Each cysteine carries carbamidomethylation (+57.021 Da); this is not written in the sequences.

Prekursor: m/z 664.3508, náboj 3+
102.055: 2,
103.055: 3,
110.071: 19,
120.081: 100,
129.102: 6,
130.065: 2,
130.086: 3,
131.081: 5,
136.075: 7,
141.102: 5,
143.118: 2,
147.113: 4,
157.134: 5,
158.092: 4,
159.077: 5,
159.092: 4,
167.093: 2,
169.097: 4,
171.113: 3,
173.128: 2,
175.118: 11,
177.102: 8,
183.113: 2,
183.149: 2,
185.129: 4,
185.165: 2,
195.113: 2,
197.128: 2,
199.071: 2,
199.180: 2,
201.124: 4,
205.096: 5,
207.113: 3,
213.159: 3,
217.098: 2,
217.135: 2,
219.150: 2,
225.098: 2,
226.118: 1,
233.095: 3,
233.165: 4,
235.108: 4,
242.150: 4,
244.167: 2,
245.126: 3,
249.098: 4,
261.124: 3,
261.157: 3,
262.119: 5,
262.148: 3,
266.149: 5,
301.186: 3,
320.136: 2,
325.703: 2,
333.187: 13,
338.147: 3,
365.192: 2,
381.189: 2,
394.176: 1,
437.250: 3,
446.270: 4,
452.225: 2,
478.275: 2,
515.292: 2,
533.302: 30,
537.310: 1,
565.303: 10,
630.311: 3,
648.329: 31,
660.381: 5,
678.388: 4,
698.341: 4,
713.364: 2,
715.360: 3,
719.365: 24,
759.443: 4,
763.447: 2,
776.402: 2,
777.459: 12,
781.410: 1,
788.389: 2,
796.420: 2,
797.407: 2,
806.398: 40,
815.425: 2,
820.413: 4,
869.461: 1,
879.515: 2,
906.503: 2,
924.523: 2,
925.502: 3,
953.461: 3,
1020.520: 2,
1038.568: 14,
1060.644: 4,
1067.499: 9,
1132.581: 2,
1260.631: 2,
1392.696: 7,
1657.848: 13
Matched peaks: 110.071 = imm H, 120.081 = imm F, 131.081 = internal SA-28, 143.118 = a2, 157.134 = internal LA-28, 158.092 = y1-17, 159.077 = internal SA, 171.113 = b2, 173.128 = internal SL-28, 175.118 = y1, 177.102 = internal FG-28, 183.113 = internal SL-18, 185.129 = internal LA, 185.165 = internal LV-28, 201.124 = internal SL, 205.096 = internal FG, 207.113 = internal FS-28, 213.159 = internal LV, 217.098 = internal FS-18, 225.098 = internal HS, 235.108 = internal FS, 242.150 = b3, 245.126 = y2-17, 262.119 = internal FGG, 262.148 = y2, 333.187 = y3, 365.192 = internal GAVH, 437.250 = internal VHSL, 446.270 = y4, 478.275 = b5, 515.292 = y5-18, 533.302 = y5, 537.310 = a6, 565.303 = b6, 648.329 = y6, 660.381 = b7-18, 678.388 = b7, 719.365 = y7, 759.443 = b8-18, 777.459 = b8, 788.389 = y8-18, 806.398 = y8, 924.523 = b9, 953.461 = y9, 1038.568 = b11, 1067.499 = y11
Putative peptide: IGAVHSLVFGGFSADSLASR (prob. 0.99)
Calculated mass: 1990.0272 Da
Error: +1.7 ppm
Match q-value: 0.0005
Measured neutral mass: 1990.031 Da
Order taken from the database: I1-G2, V4-H5

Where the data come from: Peptides were produced with trypsin as the protease. Mass spectrometer: Q Exactive. Note that fragments of known charge are reported as if singly charged.